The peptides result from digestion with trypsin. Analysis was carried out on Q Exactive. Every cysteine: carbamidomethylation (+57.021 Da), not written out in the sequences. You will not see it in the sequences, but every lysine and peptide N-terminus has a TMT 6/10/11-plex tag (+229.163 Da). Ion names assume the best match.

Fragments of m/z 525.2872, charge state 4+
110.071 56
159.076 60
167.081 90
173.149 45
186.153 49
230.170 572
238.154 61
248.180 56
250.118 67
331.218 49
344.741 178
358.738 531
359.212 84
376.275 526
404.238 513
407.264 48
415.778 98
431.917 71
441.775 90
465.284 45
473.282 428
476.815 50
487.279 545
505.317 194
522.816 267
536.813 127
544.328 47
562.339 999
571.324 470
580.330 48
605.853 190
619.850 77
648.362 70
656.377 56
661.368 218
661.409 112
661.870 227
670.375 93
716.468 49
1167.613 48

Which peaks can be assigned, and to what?
376.28 [y1 +K] | 505.32 [y2 +E] | 562.34 [y3 +G] | 661.41 [y4 +V] | 359.21 [b1 +E] | 716.47 [b2 +K] | 358.74 [b2++] | 407.26 [b3++ +P] | 487.28 [b4++ +C] | 536.81 [b5++ +V] | 544.33 [y3-H2O] | 571.32 [b6-H3PO4++] | 619.85 [b7-H3PO4++] | 670.38 [b8-H3PO4++] | 331.22 [a1] | 230.17 [cleaved tag]

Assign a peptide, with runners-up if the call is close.
EKPCVS(+79.97)PTVGEK 0.95

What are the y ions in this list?
y1, y2, y3 and y4.

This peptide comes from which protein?
Very large A-kinase anchor protein (CRYBG3, Q68DQ2), residues 1275 to 1286.